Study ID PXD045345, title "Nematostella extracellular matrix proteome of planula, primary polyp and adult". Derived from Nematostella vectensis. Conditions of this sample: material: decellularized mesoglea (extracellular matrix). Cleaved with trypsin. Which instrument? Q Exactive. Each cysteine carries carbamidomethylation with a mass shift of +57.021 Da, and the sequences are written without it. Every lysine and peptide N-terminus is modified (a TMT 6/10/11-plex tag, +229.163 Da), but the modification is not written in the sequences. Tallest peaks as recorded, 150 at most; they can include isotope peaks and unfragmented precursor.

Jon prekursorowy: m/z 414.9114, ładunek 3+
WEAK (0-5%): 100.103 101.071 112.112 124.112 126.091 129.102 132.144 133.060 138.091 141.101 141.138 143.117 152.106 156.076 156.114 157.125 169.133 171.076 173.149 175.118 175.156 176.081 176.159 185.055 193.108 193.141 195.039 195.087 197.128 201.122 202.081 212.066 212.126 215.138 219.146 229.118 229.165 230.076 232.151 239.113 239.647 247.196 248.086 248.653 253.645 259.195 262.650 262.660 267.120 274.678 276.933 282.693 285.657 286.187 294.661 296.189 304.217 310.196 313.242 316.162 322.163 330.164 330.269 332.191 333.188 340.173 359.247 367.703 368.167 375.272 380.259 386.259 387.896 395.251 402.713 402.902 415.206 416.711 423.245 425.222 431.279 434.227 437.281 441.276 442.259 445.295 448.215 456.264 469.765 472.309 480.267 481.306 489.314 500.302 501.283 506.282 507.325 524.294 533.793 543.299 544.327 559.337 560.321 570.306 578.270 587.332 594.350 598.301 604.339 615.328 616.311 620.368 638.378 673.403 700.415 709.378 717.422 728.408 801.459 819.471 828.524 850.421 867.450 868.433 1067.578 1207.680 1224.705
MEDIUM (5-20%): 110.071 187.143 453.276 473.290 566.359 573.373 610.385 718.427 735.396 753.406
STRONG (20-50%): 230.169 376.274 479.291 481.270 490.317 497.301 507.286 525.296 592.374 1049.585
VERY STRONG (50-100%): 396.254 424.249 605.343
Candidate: GHTIDNK
How sure: 99%
Theoretical neutral mass: 1241.7134 Da
Share of listed intensity explained: 68%
Bonds covered: 5 of 6
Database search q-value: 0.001
Protein: Uncharacterized protein (NEMVEDRAFT_v1g246312, A7SN52)
Position in protein: 48-54
Protein's organism: Nematostella vectensis
Measured neutral mass: 1241.712 Da
Assigned peaks:
- imm. H, 110.071
- internal TI-CO, 187.143
- internal TI-H2O, 197.128
- internal ID-CO, 201.122
- internal DN-CO, 202.081
- internal TI, 215.138
- internal ID, 229.118
- internal DN, 230.076
- whole tag, 230.169
- internal HT, 239.113
- a1+, 259.195
- y3-NH3++, 294.661
- internal TID, 330.164
- y1-NH3+, 359.247
- y1+, 376.274
- a2+, 396.254
- b2+, 424.249
- b6-H2O++, 425.222
- b6++, 434.227
- y6-H2O++, 469.765
- y2-H2O+, 472.309
- y2-NH3+, 473.290
- y2+, 490.317
- a3+, 497.301
- b3-H2O+, 507.286
- b3+, 525.296
- y3-H2O+, 587.332
- y3+, 605.343
- a4+, 610.385
- b4-H2O+, 620.368
- b4+, 638.378
- y4-H2O+, 700.415
- y4+, 718.427
- b5-H2O+, 735.396
- b5+, 753.406
- y5-H2O+, 801.459
- y5+, 819.471
- b6-NH3+, 850.421
- b6+, 867.450